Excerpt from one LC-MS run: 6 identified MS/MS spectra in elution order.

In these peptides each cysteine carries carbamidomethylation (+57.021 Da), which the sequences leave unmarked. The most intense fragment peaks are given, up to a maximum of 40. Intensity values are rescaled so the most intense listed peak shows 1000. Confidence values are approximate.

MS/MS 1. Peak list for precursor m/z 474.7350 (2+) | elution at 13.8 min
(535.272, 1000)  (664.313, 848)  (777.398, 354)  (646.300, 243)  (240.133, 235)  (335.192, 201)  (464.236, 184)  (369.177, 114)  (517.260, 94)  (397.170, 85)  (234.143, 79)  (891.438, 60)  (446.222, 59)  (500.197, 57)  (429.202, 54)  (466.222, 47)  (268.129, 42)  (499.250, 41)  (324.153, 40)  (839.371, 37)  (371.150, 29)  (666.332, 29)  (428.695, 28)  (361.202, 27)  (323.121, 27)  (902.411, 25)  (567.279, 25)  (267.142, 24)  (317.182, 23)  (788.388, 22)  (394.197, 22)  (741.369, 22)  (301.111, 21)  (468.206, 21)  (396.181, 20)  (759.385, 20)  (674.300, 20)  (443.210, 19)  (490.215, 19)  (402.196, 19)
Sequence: GNLEAETSK
How sure: 99%
What each peak is:
535.272: y5
664.313: y6
777.398: y7
646.300: y6-H2O
335.192: y3
464.236: y4
517.260: y5-H2O
397.170: b4-NH3
234.143: y2
891.438: y8
446.222: y8 2+
466.222: p-NH3 2+
268.129: b3-NH3
267.142: b3-H2O
317.182: y3-H2O
468.206: b5-NH3
396.181: b4-H2O
759.385: y7-H2O
443.210: internal LEAE

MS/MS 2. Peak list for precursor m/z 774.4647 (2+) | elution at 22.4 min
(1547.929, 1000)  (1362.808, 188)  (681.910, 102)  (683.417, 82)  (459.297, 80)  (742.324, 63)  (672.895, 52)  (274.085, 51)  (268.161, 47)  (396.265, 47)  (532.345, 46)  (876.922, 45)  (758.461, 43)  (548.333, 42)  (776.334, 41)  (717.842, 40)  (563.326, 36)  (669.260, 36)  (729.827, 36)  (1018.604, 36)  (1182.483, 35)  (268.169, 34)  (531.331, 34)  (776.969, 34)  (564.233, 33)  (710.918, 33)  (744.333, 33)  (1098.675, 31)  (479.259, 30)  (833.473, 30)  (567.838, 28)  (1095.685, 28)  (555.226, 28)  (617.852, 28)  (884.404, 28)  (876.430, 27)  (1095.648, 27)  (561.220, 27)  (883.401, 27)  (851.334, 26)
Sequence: GKPLGPIQQVAPSKK
How sure: 90%
What each peak is:
1547.929: p
1362.808: y13
681.910: y13 2+
459.297: y4
672.895: y13-H2O 2+
396.265: b4
548.333: y10 2+
1018.604: b10
567.838: y11-H2O 2+
1095.648: y10

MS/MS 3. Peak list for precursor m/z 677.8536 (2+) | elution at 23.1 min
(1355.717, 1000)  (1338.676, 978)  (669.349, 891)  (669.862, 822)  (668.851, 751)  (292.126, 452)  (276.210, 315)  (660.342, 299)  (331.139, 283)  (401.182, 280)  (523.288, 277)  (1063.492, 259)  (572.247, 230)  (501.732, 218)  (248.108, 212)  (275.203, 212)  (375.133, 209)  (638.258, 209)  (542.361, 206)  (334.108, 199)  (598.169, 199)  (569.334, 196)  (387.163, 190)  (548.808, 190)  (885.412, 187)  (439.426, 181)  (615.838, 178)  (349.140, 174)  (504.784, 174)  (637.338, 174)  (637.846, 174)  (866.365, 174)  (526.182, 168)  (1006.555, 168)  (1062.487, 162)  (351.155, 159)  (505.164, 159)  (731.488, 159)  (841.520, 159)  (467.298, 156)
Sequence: QYGEM[Oxidation]GLATLKK
How sure: 90%
What each peak is:
669.349: p-NH3 2+
668.851: p-H2O 2+
292.126: b2
331.139: b3-H2O
523.288: y10-H2O 2+
1063.492: b10-NH3
275.203: y2
542.361: y5-H2O
334.108: internal GEM[Oxidation]
866.365: b8
1006.555: y9
1062.487: b10-H2O

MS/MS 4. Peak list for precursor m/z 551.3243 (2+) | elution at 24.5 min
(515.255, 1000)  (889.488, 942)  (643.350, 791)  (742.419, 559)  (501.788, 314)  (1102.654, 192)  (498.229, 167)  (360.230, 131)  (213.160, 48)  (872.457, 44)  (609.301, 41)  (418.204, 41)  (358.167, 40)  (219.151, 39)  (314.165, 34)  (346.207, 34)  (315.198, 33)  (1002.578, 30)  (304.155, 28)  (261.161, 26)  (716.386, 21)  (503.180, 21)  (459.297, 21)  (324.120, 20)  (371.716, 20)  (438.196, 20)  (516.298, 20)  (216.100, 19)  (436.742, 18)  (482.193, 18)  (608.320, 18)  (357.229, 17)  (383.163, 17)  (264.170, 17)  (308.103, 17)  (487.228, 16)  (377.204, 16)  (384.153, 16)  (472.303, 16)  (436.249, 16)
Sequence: VLFVKPNER
How sure: 99%
What each peak is:
515.255: y4
889.488: y7
643.350: y5
742.419: y6
501.788: y8 2+
498.229: y4-NH3
360.230: b3
213.160: b2
872.457: y7-NH3
418.204: y3
1002.578: y8
261.161: internal LF
459.297: b4
371.716: y6 2+
436.742: y7-NH3 2+
436.249: y7-H2O 2+

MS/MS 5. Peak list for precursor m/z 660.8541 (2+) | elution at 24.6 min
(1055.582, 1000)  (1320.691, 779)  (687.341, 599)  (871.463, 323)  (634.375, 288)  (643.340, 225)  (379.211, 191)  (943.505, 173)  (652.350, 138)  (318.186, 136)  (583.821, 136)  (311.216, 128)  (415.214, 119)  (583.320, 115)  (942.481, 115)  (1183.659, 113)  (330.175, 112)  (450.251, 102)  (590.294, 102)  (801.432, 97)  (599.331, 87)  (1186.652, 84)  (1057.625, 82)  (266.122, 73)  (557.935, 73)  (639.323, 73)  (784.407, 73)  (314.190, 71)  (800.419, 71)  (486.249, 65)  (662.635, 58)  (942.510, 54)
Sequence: HQLAALPEAASGR
How sure: 99%
What each peak is:
1055.582: y11
687.341: y7
871.463: y9
634.375: b6
379.211: b3
652.350: p-NH3 2+
583.821: y12-NH3 2+
583.320: y12-H2O 2+
1183.659: y12
450.251: b4
590.294: y6
266.122: b2
800.419: y8
942.510: y10

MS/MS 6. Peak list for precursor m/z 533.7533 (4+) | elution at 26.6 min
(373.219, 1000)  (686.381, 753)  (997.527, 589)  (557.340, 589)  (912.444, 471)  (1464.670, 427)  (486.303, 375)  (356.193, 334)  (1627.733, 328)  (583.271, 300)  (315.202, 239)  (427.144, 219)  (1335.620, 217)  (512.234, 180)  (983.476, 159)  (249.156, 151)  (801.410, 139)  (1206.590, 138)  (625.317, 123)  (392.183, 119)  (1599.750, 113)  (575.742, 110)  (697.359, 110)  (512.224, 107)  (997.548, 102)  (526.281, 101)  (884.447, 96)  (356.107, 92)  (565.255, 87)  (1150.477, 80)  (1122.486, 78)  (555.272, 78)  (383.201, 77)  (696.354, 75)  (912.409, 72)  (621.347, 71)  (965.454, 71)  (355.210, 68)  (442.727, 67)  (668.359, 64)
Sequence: YLDLYEEDGREEPAHPAK
How sure: 90%
What each peak is:
1464.670: y13
1627.733: y14
315.202: y3
1335.620: y12
249.156: a2
1206.590: y11
392.183: b3

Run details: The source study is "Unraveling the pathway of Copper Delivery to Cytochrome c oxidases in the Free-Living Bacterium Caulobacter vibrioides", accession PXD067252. The sample was taken from Caulobacter vibrioides NA1000. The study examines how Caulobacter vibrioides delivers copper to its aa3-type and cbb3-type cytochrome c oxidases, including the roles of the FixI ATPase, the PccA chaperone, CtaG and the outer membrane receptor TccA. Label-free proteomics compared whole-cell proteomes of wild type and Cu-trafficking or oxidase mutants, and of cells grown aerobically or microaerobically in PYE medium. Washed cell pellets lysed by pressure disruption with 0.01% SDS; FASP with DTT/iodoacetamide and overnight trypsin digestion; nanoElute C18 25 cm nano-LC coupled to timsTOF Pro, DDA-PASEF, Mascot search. Proteins were subjected to digestion with trypsin. Analysis was carried out on timsTOF Pro.